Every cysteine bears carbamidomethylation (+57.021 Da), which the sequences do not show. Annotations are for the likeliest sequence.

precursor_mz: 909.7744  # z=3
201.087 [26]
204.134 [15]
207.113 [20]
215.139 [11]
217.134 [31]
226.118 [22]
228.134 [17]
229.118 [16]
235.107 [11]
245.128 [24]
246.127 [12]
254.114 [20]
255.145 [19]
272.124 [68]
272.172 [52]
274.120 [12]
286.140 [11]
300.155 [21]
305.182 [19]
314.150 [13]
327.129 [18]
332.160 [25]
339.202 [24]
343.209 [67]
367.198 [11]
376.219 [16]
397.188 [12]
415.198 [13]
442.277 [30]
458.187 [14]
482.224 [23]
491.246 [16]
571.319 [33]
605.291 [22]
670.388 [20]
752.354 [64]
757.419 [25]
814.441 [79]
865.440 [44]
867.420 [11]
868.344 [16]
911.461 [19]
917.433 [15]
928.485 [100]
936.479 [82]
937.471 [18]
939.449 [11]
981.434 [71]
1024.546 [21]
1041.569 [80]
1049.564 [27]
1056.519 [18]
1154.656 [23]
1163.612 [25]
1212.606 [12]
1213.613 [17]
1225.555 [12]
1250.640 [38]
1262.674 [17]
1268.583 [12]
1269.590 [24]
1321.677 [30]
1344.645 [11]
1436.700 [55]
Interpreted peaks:
207.113	a2
217.134	int PF-CO
228.134	int NI
229.118	int VE
235.107	b2
245.128	int PF
246.127	int CI-CO
255.145	y2-NH3
272.172	y2
274.120	int CI
300.155	int EVA
314.150	int PFS-H2O
332.160	int PFS
343.209	y3
442.277	y4
571.319	y5
670.388	y6
757.419	y7
814.441	y8
865.440	y16-NH3^2
868.344	b7
911.461	y9-NH3
917.433	b8-CH4SO
928.485	y9
981.434	b8
1024.546	y10-NH3
1041.569	y10
1154.656	y11
1225.555	b10
1268.583	b23-NH3^2
Candidate peptides:
  SFM[Oxidation]DEKNIPFSTCILNGSVEVAPR [99%]
Monoisotopic mass: 2726.3044 Da; Explained intensity: 53%; From protein: ATP phosphoribosyltransferase (hisG, B6EJ87); Organism: Aliivibrio salmonicida; Measured neutral mass: 2726.301 Da; Stretches of unproven order: S1-F2, M3-N7, P9-F10, S11-C13, P23-R24

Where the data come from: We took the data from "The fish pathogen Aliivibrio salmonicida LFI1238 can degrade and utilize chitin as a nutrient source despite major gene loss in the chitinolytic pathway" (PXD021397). Sample origin: Aliivibrio salmonicida LFI1238. The sample: strain: LFI1238; medium: minimal medium with 1% beta-chitin as sole carbon source; time: mid-exponential phase. Protease for the digest: trypsin. Instrument: Q Exactive (fragmentation by HCD).